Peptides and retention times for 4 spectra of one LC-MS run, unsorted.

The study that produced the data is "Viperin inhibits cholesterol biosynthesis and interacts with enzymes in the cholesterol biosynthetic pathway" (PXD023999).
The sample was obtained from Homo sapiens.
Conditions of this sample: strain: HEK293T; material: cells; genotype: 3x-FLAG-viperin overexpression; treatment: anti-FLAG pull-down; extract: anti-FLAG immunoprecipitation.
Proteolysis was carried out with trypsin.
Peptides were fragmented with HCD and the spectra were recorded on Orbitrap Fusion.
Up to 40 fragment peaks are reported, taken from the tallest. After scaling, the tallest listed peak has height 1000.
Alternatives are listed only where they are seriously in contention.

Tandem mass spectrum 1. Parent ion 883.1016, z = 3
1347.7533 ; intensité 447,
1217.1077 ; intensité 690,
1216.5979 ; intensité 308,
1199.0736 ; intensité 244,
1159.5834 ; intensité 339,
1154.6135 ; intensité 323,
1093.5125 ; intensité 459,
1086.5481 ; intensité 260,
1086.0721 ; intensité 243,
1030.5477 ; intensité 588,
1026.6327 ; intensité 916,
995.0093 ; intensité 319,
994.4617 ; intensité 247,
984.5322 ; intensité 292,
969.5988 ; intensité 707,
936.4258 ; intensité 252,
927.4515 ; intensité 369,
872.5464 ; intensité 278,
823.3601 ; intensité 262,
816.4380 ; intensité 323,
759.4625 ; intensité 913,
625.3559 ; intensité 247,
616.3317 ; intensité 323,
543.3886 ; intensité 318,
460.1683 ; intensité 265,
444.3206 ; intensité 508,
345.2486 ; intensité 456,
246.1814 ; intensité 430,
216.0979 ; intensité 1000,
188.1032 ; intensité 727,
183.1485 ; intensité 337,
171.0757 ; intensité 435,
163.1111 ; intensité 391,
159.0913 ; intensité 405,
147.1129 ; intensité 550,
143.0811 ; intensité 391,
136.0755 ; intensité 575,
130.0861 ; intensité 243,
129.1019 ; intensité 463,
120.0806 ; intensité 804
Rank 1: NTDEQALEDHFSSFGPISEVVVVK
Probability: 99%
Other possibilities: none found
Interpreted peaks:
* 147.11 = y1
* 246.18 = y2
* 345.25 = y3
* 444.32 = y4
* 543.39 = y5
* 759.46 = y7
* 872.55 = y8
* 969.60 = y9
* 1026.63 = y10
* 1347.75 = y13
* 816.44 = y15^2+
* 995.01 = y18^2+
* 1030.55 = y19^2+
* 1216.60 = y22^2+
* 216.10 = b2
* 460.17 = b4
* 129.10 = y1-H2O
* 130.09 = y1-NH3
* 188.10 = a2
* 625.36 = int PISEVV
* 120.08 = imm F
* 1217.11 = y22^2+ 13C
Retention time: 132.3 min

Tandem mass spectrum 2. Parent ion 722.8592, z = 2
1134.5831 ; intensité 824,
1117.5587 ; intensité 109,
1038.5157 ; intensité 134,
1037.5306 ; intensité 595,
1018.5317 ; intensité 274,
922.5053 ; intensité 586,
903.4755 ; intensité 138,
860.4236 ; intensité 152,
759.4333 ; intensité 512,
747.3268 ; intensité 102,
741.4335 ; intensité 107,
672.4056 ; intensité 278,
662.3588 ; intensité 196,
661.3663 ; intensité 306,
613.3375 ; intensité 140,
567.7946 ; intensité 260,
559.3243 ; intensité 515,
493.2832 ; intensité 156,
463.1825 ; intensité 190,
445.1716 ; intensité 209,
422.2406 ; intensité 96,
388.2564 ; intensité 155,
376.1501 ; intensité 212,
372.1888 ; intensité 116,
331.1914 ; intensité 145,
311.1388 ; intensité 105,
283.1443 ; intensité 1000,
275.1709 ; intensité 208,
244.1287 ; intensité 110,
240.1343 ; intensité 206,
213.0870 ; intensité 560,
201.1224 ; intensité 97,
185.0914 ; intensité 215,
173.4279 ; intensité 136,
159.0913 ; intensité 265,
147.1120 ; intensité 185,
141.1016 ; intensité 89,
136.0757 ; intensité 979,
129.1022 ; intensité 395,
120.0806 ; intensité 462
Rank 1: YFPDYSIGNLQK
Probability: 99%
Other possibilities: none found
Interpreted peaks:
* 147.11 = y1
* 275.17 = y2
* 388.26 = y3
* 559.32 = y5
* 672.41 = y6
* 759.43 = y7
* 922.51 = y8
* 1037.53 = y9
* 1134.58 = y10
* 567.79 = y10^2+
* 311.14 = b2
* 129.10 = y1-H2O
* 741.43 = y7-H2O
* 1117.56 = y10-NH3
* 283.14 = a2
* 185.09 = int PD-CO
* 201.12 = int SI
* 213.09 = int PD
* 372.19 = int SIGN
* 376.15 = int PDY
* 463.18 = int PDYS
* 120.08 = imm F
* 136.08 = imm Y
Retention time: 104.4 min

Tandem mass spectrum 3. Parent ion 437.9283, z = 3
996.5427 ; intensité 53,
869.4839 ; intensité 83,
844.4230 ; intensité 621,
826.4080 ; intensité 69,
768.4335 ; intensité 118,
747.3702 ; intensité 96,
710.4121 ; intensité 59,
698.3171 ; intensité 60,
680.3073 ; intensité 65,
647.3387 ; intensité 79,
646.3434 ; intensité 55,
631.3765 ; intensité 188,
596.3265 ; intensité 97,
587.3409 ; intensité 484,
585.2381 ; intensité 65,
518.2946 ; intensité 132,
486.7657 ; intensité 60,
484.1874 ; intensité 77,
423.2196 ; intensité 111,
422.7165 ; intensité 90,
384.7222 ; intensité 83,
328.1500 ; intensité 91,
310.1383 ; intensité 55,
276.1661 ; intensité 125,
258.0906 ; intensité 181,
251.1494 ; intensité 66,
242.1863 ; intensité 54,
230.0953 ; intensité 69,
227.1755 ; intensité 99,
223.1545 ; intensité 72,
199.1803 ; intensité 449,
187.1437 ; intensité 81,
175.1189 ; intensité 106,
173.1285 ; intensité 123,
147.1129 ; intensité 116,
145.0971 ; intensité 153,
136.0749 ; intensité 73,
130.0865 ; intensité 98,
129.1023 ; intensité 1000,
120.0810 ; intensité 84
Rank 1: LLLKPC[+57.0215]PETIK
Probability: 99%
Other possibilities: none found
Interpreted peaks:
* 147.11 = y1
* 587.34 = y5
* 747.37 = y6
* 844.42 = y7
* 422.72 = y7^2+
* 486.77 = y8^2+
* 227.18 = b2
* 129.10 = y1-H2O
* 130.09 = y1-NH3
* 242.19 = y2-H2O
* 826.41 = y7-H2O
* 199.18 = a2
* 310.14 = int PET-H2O
* 328.15 = int PET
* 484.19 = int PC[+57.0215]PE
* 585.24 = int PC[+57.0215]PET
* 698.32 = int PC[+57.0215]PETI
Retention time: 66.4 min

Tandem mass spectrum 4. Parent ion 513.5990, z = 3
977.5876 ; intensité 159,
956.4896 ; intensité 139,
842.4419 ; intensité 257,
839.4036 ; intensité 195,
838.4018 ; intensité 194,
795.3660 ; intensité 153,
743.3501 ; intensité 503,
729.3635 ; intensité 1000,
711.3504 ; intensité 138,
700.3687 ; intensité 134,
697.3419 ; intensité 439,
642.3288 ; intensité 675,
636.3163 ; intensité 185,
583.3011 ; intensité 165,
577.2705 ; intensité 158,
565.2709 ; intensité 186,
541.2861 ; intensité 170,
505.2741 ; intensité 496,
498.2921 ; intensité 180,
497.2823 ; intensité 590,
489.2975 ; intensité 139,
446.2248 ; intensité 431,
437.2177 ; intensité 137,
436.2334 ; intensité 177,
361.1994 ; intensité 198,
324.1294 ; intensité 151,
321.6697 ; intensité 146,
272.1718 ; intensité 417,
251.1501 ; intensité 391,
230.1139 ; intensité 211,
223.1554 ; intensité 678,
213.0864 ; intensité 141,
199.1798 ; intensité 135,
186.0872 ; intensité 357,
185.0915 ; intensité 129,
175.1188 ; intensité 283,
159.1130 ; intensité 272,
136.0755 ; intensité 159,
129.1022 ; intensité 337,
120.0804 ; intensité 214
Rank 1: HIQGFNISHTQTR
Probability: 99%
Other possibilities: none found
Interpreted peaks:
* 175.12 = y1
* 505.27 = y4
* 642.33 = y5
* 321.67 = y5^2+
* 729.36 = y6
* 842.44 = y7
* 956.49 = y8
* 251.15 = b2
* 436.23 = b4
* 583.30 = b5
* 697.34 = b6
* 711.35 = y6-H2O
* 636.32 = y11-NH3^2+
* 361.20 = b3-H2O
* 223.16 = a2
* 186.09 = int QG
* 230.11 = int TQ
* 120.08 = imm F
Retention time: 47.6 min